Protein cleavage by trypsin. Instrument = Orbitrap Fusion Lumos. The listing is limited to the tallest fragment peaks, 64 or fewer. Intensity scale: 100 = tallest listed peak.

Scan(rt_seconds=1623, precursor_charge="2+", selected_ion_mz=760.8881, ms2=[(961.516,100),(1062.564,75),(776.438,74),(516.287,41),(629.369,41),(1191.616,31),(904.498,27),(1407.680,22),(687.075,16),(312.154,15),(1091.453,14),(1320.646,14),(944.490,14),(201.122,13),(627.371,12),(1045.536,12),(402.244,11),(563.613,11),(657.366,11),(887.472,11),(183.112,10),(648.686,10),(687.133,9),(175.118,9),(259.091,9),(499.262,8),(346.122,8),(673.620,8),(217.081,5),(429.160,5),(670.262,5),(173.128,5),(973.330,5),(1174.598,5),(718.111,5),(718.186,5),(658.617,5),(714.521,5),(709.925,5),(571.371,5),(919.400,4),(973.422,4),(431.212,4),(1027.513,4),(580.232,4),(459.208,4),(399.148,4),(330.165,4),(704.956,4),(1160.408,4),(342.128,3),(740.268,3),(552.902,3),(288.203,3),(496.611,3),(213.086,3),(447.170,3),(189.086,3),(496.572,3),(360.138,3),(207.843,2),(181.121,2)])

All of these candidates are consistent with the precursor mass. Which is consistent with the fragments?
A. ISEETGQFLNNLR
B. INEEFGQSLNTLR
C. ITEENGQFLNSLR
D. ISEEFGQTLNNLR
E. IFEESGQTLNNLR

Answer: A
Tally of matched b and y ions: 15 for A, 3 for B, 4 for C, 12 for D and 6 for E.

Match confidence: 99%
Assigned peaks: a2 = 173.13 | y1 = 175.12 | b2-H2O = 183.11 | internal-SE-CO = 189.09 | b2 = 201.12 | internal-SE = 217.08 | internal-EE = 259.09 | y2 = 288.20 | b3-H2O = 312.15 | b3 = 330.17 | internal-EET-H2O = 342.13 | internal-SEE = 346.12 | internal-EET = 360.14 | y3 = 402.24 | a4 = 431.21 | internal-SEET = 447.17 | b4 = 459.21 | y4-NH3 = 499.26 | y4 = 516.29 | y5 = 629.37 | y6 = 776.44 | y7-NH3 = 887.47 | y7 = 904.50 | y8-NH3 = 944.49 | y8 = 961.52 | y9-NH3 = 1045.54 | y9 = 1062.56 | y10 = 1191.62 | y11 = 1320.65 | y12 = 1407.68